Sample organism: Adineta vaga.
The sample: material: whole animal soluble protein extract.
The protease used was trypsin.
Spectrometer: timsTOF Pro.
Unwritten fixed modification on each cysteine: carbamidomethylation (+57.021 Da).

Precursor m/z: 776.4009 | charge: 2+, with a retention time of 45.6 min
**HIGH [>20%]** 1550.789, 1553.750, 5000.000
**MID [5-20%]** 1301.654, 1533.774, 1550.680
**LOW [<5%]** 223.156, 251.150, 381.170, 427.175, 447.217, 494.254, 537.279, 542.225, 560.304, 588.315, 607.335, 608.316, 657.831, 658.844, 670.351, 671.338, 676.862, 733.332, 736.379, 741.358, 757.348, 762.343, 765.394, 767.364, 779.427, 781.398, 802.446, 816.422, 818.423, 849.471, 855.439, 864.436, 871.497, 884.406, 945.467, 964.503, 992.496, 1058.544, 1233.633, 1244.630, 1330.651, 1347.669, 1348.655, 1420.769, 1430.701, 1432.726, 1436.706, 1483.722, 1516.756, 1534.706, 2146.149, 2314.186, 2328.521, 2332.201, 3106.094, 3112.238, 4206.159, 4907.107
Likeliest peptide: HLGWIEQQLNEGK
Probability correct: 0.99
Modifications: none
Monoisotopic mass: 1550.7841 Da
Error: +2.0 ppm
Backbone bonds with an ion: 9 of 12
Peak identities:
y11: 1301.65
b2: 251.15
b6: 736.38
a2: 223.16
y8: 945.47
y7: 816.42
b11: 1348.66
b8: 992.50
y4: 447.22
a8: 964.50
b7: 864.44
b5: 607.34
b11-18: 1330.65
y5: 560.30
y6-18: 670.35
y9: 1058.54
y6-17: 671.34
y10: 1244.63
b4: 494.25